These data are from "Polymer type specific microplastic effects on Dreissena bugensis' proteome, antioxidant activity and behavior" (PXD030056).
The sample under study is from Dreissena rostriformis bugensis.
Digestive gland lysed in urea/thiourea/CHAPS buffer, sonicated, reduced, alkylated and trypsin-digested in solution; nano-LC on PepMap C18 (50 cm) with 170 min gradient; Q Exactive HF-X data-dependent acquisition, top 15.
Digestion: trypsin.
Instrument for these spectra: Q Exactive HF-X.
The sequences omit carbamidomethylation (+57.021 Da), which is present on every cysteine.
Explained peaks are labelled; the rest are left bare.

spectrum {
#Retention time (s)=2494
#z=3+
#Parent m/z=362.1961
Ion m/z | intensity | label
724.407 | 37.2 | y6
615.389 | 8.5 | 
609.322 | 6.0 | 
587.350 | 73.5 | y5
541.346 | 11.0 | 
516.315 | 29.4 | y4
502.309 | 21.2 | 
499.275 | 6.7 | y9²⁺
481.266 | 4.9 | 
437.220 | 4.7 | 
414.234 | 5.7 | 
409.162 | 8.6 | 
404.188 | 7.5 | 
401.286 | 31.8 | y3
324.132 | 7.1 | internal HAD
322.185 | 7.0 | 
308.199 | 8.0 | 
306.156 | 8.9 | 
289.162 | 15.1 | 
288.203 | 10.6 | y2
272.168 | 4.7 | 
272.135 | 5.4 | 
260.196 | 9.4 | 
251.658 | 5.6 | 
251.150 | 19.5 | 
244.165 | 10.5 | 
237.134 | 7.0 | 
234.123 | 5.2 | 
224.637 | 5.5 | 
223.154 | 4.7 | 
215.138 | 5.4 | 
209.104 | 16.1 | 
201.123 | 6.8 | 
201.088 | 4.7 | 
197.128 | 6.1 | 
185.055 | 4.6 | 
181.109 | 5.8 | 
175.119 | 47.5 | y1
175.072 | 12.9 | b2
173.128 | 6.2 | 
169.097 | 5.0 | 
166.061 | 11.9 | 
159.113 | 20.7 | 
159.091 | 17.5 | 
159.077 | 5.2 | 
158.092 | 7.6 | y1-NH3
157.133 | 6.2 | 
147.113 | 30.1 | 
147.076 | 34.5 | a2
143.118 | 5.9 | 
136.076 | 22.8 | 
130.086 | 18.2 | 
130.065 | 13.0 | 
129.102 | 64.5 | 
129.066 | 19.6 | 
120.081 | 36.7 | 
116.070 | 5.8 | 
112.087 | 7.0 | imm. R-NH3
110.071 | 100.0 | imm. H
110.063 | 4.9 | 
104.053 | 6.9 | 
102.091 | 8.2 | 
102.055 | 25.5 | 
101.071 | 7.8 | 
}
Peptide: SSSVHADLIR, probability 99%
Precursor error: -0.7 ppm
Source protein: Paramyosin (DPMN_112278, A0A9D4QQI0)
Location: 78-87
Order not fixed by the main ion series: S3-V4